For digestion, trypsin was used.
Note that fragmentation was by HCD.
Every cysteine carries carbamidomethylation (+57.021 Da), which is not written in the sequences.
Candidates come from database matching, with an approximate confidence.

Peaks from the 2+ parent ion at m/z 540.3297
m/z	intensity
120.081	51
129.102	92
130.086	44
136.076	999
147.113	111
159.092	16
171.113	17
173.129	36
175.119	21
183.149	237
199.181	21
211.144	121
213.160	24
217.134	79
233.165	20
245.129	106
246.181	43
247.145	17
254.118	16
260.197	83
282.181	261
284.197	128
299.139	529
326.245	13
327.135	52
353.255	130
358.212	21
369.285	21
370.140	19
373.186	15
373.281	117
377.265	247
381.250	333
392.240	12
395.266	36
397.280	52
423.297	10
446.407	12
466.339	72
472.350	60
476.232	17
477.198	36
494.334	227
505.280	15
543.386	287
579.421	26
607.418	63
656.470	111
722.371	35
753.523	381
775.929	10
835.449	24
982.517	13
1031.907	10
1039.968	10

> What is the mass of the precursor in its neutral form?
Applying (m/z − 1.00728) × 2 yields 1078.645 Da.

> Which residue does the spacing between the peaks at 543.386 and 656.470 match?
The gap is 113.084, which matches leucine or isoleucine (L/I), residue mass 113.084.

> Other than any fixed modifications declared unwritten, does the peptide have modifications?
No reportable modification.

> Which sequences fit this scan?
YYPIAVLLK 99%

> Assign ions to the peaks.
* 147.113 = y1
* 260.197 = y2
* 373.281 = y3
* 472.350 = y4
* 543.386 = y5
* 656.470 = y6
* 753.523 = y7
* 377.265 = y7++
* 327.135 = b2
* 129.102 = y1-H2O
* 130.086 = y1-NH3
* 299.139 = a2
* 171.113 = int AV
* 183.149 = int PI-CO
* 211.144 = int PI
* 213.160 = int VL
* 282.181 = int PIA
* 284.197 = int IAV
* 326.245 = int VLL
* 381.250 = int PIAV
* 397.280 = int IAVL
* 494.334 = int PIAVL
* 607.418 = int PIAVLL
* 136.076 = Y immonium

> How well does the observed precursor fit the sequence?
With a calculated m/z of 540.3286, the error comes to +2.0 ppm.

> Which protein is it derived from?
Advillin (AVIL, O75366), residues 758 to 766.